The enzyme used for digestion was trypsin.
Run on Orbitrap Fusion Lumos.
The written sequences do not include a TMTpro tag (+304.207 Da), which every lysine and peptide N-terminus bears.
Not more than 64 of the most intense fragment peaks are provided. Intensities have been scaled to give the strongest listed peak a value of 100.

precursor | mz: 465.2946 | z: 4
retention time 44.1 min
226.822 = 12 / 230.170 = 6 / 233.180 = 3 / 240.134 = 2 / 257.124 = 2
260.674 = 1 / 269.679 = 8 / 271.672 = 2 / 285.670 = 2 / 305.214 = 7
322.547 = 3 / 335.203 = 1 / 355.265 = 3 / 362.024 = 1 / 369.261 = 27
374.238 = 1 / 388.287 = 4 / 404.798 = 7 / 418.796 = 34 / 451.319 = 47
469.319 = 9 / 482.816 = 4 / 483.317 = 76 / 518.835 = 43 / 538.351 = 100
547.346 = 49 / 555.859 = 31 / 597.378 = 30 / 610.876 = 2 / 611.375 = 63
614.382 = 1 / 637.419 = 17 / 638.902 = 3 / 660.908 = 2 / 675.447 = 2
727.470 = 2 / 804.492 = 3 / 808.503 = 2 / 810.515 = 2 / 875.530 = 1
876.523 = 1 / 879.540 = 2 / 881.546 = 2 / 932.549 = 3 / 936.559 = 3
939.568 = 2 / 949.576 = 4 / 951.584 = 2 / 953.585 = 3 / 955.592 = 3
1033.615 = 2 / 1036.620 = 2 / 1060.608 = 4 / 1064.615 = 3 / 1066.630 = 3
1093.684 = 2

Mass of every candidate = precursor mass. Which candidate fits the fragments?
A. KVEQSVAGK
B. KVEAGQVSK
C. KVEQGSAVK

B, which is KVEAGQVSK. The b and y ions that match come to 6 for A, 12 for B and 6 for C.

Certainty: 0.99
Peak identities: 451.319: y1; 538.351: y2; 269.679: y2 2+; 637.419: y3; 369.261: b1 2+; 418.796: b2 2+; 483.317: b3 2+; 518.835: b4 2+; 1093.684: b5; 547.346: b5 2+; 611.375: b6 2+; 660.908: b7 2+; 260.674: y2-H2O 2+; 374.238: y4-H2O 2+; 804.492: y5-H2O; 875.530: y6-H2O; 257.124: internal-AGQ; 305.214: intact tag